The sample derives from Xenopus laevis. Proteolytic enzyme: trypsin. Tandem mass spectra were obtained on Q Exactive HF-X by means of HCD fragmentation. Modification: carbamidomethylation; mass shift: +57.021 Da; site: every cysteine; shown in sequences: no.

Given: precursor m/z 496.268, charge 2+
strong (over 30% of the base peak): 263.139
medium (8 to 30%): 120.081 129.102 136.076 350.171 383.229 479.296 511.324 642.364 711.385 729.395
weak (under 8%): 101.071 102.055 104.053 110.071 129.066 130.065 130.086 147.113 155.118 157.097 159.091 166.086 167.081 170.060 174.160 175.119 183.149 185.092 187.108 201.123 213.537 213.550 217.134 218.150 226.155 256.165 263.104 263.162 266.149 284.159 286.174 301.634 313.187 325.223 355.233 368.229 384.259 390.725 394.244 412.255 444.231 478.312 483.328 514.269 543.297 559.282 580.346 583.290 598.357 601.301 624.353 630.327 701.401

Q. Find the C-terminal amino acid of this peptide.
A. The residue is phenylalanine (F).

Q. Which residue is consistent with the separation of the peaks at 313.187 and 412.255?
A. gap=99.068; residue=valine (V); residue mass=99.068

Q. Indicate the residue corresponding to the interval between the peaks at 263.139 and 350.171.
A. Peak-to-peak difference 87.032; matches serine (S), residue mass 87.032.

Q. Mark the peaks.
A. 166.086 is y1, 263.139 is y2, 350.171 is y3, 226.155 is b2, 313.187 is b3, 412.255 is b4, 511.324 is b5, 256.165 is b5(2+), 642.364 is b6, 729.395 is b7, 394.244 is b4-H2O, 624.353 is b6-H2O, 711.385 is b7-H2O, 384.259 is a4, 483.328 is a5, 701.401 is a7, 157.097 is PS-CO internal, 167.081 is PS-H2O internal, 185.092 is PS internal, 187.108 is SV internal, 266.149 is PSV-H2O internal, 284.159 is PSV internal, 286.174 is SVV internal, 383.229 is PSVV internal, 514.269 is PSVVM internal, 601.301 is PSVVMS internal, 104.053 is imm. M, 120.081 is imm. F

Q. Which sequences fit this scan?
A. KPSVVMSPF (prob. 99%)

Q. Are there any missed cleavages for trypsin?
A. There are none.

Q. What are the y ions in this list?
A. y1, y2 and y3.

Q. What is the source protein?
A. MGC86518 protein (serpinf2.S, Q66IN0), residues 350 to 358.

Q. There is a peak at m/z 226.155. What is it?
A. You are looking at b2 at m/z 226.155, which corresponds to the first 2 residues (KP), charge 1+.